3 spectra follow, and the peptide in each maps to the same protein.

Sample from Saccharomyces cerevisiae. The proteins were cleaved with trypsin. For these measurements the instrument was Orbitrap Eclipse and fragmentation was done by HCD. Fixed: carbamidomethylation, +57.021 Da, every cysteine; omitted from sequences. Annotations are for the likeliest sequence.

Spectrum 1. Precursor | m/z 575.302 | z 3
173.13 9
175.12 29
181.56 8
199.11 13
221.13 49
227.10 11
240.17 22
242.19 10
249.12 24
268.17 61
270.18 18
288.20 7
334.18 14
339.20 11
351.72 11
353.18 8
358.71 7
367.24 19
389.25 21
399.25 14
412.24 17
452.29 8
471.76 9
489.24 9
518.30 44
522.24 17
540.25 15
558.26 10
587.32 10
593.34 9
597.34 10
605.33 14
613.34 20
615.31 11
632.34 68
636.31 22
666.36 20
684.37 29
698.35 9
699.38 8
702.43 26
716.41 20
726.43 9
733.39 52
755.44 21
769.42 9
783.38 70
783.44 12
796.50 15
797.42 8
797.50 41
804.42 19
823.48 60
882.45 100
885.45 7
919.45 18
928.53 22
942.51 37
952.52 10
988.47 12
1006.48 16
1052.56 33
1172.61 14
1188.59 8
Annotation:
| m/z | ion |
|---|---|
| 632.34 | y5 |
| 733.39 | y6 |
| 221.13 | a2 |
| 518.30 | b4 |
| 175.12 | y1 |
| 249.12 | b2 |
| 389.25 | y3 |
| 804.42 | y7 |
| 919.45 | y8 |
| 1006.48 | y9 |
| 605.33 | b5 |
| 988.47 | y9-H2O |
| 615.31 | y5-NH3 |
| 587.32 | b5-H2O |
| 1188.59 | b11-H2O |
| 288.20 | y2 |
Sequence: TFVK[Acetyl]SLSDATNETLR
How sure: very high
Likely interfering peptide: QLAGAIGYEPLSLTHR, charge 3, m/z 575.98; its peaks: y5 613.34, y6 726.43, y7 823.48, y8 952.52, y10 1172.61

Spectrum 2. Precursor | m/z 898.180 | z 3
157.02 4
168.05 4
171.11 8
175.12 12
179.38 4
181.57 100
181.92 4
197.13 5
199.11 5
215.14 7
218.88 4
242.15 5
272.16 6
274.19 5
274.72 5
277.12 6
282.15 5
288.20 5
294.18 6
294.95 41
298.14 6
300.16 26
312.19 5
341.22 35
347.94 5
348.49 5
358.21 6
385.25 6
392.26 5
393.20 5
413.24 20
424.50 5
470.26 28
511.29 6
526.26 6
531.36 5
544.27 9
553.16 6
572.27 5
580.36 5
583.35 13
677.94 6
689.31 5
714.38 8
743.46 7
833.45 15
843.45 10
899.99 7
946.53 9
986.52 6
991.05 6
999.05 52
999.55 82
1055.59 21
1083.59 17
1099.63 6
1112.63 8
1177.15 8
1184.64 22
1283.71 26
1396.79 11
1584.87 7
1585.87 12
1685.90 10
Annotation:
| m/z | ion |
|---|---|
| 999.55 | y19 2+ isotope |
| 999.05 | y19 2+ |
| 341.22 | b3 |
| 470.26 | b4 |
| 1283.71 | y12 |
| 1184.64 | y11 |
| 1055.59 | y20 2+ |
| 413.24 | internal K[Acetyl]EI |
| 1083.59 | y10 |
| 833.45 | y8 |
| 583.35 | b5 |
| 175.12 | y1 |
| 1585.87 | y15 isotope |
| 1396.79 | y13 |
| 843.45 | y16 2+ |
| 1685.90 | y16 |
| 946.53 | y9 |
| 171.11 | b2 |
| 1584.87 | y15 |
| 899.99 | y17 2+ |
| 294.18 | internal LPT-H2O |
| 272.16 | internal LTG |
| 288.20 | y2 |
| 312.19 | internal LPT |
Sequence: AVK[Acetyl]EILPTLTGMIVTHLASSSNVLR
How sure: very high

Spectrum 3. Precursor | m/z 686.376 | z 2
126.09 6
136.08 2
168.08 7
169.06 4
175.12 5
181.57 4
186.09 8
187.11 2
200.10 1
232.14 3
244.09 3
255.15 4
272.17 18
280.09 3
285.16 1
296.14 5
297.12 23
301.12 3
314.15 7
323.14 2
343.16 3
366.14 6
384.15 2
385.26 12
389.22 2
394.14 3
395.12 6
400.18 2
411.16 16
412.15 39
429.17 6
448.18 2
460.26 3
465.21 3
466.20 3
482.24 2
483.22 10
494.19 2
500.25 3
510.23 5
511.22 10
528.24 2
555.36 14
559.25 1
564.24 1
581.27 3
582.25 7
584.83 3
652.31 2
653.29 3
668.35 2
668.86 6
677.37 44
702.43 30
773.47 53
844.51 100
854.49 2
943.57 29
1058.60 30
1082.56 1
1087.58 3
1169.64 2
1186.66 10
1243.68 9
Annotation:
| m/z | ion |
|---|---|
| 844.51 | y7 |
| 773.47 | y6 |
| 677.37 | precursor-H2O 2+ |
| 412.15 | b4-NH3 |
| 702.43 | y5 |
| 1058.60 | y9 |
| 943.57 | y8 |
| 297.12 | b3-NH3 |
| 272.17 | y2 |
| 411.16 | b4-H2O |
| 555.36 | y4 |
| 385.26 | y3 |
| 511.22 | b5-NH3 |
| 1186.66 | y10 |
| 1243.68 | y11 |
| 186.09 | b2 |
| 582.25 | b6-NH3 |
| 168.08 | b2-H2O |
| 314.15 | b3 |
| 429.17 | b4 |
| 126.09 | imm K(ac)-NH3 |
| 296.14 | b3-H2O |
| 175.12 | y1 |
| 510.23 | b5-H2O |
| 169.06 | b2-NH3 |
| 255.15 | y2-NH3 |
| 244.09 | internal QD |
| 301.12 | internal GQD |
| 653.29 | b7-NH3 |
| 584.83 | y10-H2O 2+ |
| 581.27 | b6-H2O |
| 500.25 | a5 |
| 460.26 | internal AAFK[Acetyl] |
| 343.16 | internal QDV |
| 389.22 | internal AFK[Acetyl] |
| 1169.64 | y10-NH3 |
| 400.18 | internal GQDV |
| 528.24 | b5 |
| 652.31 | b7-H2O |
| 1082.56 | b10-H2O |
Sequence: QGQDVAAFK[Acetyl]LPR
How sure: very high

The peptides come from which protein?
eIF-2-alpha kinase activator GCN1 (GCN1, P33892).